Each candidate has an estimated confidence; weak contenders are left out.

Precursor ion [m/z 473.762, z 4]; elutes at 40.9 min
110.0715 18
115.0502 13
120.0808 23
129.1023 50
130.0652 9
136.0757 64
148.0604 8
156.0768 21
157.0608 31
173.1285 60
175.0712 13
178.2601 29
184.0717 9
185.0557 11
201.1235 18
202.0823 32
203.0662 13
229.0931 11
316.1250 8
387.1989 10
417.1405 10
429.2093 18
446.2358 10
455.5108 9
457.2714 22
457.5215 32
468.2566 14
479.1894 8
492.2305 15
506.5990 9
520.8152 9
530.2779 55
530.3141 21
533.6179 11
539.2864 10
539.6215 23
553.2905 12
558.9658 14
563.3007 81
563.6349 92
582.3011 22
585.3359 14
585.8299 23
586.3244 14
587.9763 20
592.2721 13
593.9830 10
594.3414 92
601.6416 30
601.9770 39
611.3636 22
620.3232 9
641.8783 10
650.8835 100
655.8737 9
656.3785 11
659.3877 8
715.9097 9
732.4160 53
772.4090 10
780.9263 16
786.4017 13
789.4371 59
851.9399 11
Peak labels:
148.0604,y1
492.2305,y4
620.3232,y5
530.3141,y9²⁺
594.3414,y10²⁺
650.8835,y11²⁺
732.4160,y12²⁺
789.4371,y13²⁺
201.1235,b2
429.2093,b4
592.2721,b5
585.3359,y10-H2O²⁺
585.8299,y10-NH3²⁺
641.8783,y11-H2O²⁺
780.9263,y13-NH3²⁺
173.1285,a2
316.1250,internal-SNN
479.1894,internal-SNNY
136.0757,Y immonium
Proposed peptide: LSNNYLQIRGIKKTDE
Match probability: 0.99
Other candidates: -
Elemental formula: C82H138N24O27
Monoisotopic mass: 1891.0163 Da
Share of listed intensity explained: 39%
Protein: Neural cell adhesion molecule 1 (NCAM1, P13591)
Observed mass: 1891.019 Da

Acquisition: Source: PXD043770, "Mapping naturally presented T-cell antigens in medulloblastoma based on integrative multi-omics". Species: Homo sapiens. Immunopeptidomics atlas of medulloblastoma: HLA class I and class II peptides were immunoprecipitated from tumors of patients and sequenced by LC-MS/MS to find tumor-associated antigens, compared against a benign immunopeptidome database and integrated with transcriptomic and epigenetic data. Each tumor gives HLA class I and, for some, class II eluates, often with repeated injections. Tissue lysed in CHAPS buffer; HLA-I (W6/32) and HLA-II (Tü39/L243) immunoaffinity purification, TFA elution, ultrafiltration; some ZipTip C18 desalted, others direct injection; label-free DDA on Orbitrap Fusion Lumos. Experimental condition: material: brain tumor tissue; clinical group: medulloblastoma; extract: HLA class II immunoprecipitation (Tü39 and L243). Enzyme: none (no digestion step). Data were collected with HCD fragmentation on Orbitrap Fusion Lumos.